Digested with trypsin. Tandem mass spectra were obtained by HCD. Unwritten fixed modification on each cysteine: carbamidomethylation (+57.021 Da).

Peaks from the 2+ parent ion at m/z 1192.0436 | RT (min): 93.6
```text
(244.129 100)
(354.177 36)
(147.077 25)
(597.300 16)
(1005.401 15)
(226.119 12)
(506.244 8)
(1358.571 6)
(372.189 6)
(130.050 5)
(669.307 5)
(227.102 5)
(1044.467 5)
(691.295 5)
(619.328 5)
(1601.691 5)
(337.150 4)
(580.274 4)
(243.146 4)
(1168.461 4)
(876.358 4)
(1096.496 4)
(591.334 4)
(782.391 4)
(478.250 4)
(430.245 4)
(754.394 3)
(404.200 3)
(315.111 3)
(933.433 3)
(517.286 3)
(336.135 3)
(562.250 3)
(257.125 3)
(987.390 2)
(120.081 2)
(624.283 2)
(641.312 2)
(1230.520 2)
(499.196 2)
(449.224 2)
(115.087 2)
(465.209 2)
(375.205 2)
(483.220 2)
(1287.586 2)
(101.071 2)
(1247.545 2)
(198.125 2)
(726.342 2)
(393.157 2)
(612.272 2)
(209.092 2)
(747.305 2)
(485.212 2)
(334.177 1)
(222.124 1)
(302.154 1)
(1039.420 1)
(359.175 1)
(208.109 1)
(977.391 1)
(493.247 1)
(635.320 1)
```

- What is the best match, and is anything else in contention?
  GIFGMIYPGCPSTFEEPQQPQ, 99%

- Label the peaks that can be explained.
  244.129: y2, 354.177: y3-H2O, 147.077: y1, 597.300: y5, 226.119: y2-H2O, 506.244: b5, 372.189: y3, 130.050: y1-NH3, 227.102: y2-NH3, 691.295: PSTFEE internal, 619.328: b6, 1601.691: y14, 580.274: y5-NH3, 1096.496: b10, 591.334: a6, 782.391: b7, 478.250: a5, 754.394: a7, 315.111: PGC internal, 336.135: FGM internal, 562.250: PSTFE internal, 257.125: QQ internal, 120.081: imm. F, 499.196: PGCPS internal, 449.224: IFGM internal, 375.205: b4, 483.220: y4-NH3, 1287.586: y11, 101.071: imm. Q, 726.342: y6, 302.154: GMI internal